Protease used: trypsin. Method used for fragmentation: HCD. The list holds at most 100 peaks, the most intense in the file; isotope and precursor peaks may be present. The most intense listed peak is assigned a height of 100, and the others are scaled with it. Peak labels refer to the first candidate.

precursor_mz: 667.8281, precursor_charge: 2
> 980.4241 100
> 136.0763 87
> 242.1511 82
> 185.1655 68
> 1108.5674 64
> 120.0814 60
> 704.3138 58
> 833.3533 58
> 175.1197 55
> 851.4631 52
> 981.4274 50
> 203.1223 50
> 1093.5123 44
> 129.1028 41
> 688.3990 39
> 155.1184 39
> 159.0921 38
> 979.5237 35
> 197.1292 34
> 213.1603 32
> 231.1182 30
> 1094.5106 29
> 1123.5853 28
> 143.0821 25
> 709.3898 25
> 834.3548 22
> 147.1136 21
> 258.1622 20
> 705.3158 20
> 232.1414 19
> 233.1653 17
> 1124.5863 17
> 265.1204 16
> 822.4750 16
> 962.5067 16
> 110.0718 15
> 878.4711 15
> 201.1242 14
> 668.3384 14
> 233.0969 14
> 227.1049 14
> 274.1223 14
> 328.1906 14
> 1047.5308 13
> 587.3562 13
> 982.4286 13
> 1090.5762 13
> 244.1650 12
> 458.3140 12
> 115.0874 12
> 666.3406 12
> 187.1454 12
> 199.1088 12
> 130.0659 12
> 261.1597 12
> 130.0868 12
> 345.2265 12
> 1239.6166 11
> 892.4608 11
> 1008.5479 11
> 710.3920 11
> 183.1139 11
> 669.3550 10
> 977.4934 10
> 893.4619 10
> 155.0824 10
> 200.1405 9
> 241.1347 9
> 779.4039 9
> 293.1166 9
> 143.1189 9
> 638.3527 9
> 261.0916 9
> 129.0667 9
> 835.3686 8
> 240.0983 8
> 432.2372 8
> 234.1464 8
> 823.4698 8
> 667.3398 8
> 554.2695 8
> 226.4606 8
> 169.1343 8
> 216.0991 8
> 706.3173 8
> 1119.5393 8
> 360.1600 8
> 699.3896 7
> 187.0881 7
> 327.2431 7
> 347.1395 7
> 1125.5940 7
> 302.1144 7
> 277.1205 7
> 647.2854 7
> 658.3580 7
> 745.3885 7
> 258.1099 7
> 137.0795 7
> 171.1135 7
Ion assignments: y8 = 980.4241 | b3 = 242.1511 | immonium F = 120.0814 | y6 = 704.3138 | y7 = 833.3533 | y1 = 175.1197 | y8 M+1 = 981.4274 | y9 = 1093.5123 | immonium W = 159.0921 | y9 M+1 = 1094.5106 | b2 = 143.0821 | y7 M+1 = 834.3548 | y6 M+1 = 705.3158 | y8 M+2 = 982.4286 | a2 = 115.0874 | y6 M+2 = 706.3173 | y5 = 647.2854 | b8 = 745.3885
Candidate sequences:
- AAVLFEGGNWDR, 0.99
Formula: C60H87N17O18 | Calculated mass: 1333.6415 Da | Mass error: +0.1 ppm | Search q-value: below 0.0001 | Precursor neutral mass: 1333.642 Da